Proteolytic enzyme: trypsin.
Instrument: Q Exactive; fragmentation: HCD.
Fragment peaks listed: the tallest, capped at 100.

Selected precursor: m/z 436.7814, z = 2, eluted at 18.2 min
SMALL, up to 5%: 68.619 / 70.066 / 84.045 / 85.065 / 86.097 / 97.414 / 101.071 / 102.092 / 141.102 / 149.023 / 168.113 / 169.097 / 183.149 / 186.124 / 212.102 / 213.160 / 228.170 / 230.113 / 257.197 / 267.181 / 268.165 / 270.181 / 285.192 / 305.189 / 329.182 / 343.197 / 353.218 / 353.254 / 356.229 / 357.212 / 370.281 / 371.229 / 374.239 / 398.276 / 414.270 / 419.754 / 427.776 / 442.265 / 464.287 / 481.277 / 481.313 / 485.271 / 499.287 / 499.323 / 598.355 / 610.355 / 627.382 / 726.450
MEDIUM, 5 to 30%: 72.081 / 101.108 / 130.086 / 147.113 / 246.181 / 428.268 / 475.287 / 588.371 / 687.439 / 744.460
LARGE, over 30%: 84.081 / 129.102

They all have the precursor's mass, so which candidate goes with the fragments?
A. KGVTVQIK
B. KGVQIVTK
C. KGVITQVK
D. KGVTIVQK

C, KGVITQVK. Matched b and y fragment ions: 7 for A, 7 for B, 13 for C and 9 for D.

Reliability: firm, 99%
Matched peaks:
72.081,imm V
84.045,imm Q-NH3
84.081,imm K-NH3
86.097,imm L/I
101.071,imm Q
101.108,a1
129.102,y1-H2O
130.086,y1-NH3
147.113,y1
168.113,b2-H2O
169.097,b2-NH3
186.124,b2
212.102,int. TQ-H2O
213.160,int. VI
228.170,y2-H2O
230.113,int. TQ
246.181,y2
257.197,a3
267.181,b3-H2O
268.165,b3-NH3
270.181,int. GVI
285.192,b3
305.189,b6-H2O^2
329.182,int. TQV
343.197,int. ITQ
356.229,y3-H2O
357.212,y3-NH3
370.281,a4
371.229,int. GVIT
374.239,y3
398.276,b4
427.776,parent-H2O^2
428.268,parent-NH3^2
442.265,int. VITQ
475.287,y4
481.313,b5-H2O
499.323,b5
588.371,y5
610.355,b6-NH3
627.382,b6
687.439,y6
726.450,b7
744.460,y7